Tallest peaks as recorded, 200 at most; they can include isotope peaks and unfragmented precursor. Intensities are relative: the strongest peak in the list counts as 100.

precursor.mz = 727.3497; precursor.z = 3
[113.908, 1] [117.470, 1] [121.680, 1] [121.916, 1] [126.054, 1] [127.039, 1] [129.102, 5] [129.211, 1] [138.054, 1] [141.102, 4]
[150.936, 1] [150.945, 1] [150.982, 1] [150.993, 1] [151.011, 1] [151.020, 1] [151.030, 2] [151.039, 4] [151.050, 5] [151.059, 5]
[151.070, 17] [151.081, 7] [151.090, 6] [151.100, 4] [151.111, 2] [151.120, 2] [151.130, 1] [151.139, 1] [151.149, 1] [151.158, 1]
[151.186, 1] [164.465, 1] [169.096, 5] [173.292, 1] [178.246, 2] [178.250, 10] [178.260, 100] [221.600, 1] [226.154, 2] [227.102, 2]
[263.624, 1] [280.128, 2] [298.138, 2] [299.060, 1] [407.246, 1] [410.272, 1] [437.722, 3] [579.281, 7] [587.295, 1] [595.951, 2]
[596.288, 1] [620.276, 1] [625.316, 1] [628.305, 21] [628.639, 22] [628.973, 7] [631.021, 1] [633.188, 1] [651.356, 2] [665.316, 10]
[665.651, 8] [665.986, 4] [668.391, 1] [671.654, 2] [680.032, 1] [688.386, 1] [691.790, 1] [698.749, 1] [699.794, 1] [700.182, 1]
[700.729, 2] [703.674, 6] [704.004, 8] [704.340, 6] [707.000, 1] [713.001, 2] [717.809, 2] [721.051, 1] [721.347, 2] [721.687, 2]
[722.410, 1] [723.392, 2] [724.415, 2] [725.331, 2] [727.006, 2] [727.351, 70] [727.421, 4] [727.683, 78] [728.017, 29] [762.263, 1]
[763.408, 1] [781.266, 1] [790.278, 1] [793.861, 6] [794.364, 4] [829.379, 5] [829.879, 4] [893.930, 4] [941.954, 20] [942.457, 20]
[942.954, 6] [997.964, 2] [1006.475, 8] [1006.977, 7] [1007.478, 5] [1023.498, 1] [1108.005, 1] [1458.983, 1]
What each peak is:
- y7++, 437.722
- y10++ +PAD, 579.281
- y12++ +YE, 725.331
- y13++ +H, 793.861
- y14++ +A, 829.379
- y16++ +PK, 941.954
- y16+++, 628.305
- y17++ +E, 1006.475
- y18+++ +P, 703.674
- b2+ +AP, 169.096
- b3+ +E, 298.138
- b9+, 1023.498
- y17-NH3++, 997.964
- b3-H2O+, 280.128
- a2+, 141.102
- p-H2O+++, 721.347
- p+++, 727.351
- y16+++ iso1, 628.639
- y16+++ iso2, 628.973
- y18+++ iso1, 704.004
- y18+++ iso2, 704.340
- p-H2O+++ iso1, 721.687
- p+++ iso1, 727.683
- p+++ iso2, 728.017
- y13++ iso1, 794.364
- y14++ iso1, 829.879
- y16++ iso1, 942.457
- y16++ iso2, 942.954
- y17++ iso1, 1006.977
- y17++ iso2, 1007.478
Top candidate: APEPKAHYEPADRAREVED
Estimated confidence: fairly high
Alternatives: none in contention
Formula: C93H142N28O33
Monoisotopic mass: 2179.0294 Da
Mass error: -1.0 ppm
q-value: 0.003
Protein: Mitogen-activated protein kinase kinase kinase kinase 4 (MAP4K4, O95819)
Position in protein: 553-571
Protein's organism: Homo sapiens
Order not shown by the fragments: P4-K5, Y8-E9, P10-D12, R13-D19

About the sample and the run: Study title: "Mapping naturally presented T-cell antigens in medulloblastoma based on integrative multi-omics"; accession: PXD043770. Origin (species): Homo sapiens. Conditions of this sample: material: brain tumor tissue; clinical group: medulloblastoma; extract: HLA class II immunoprecipitation (Tü39 and L243). The experiment did not involve protease digestion of the sample. Spectra were recorded on Orbitrap Fusion Lumos using HCD fragmentation.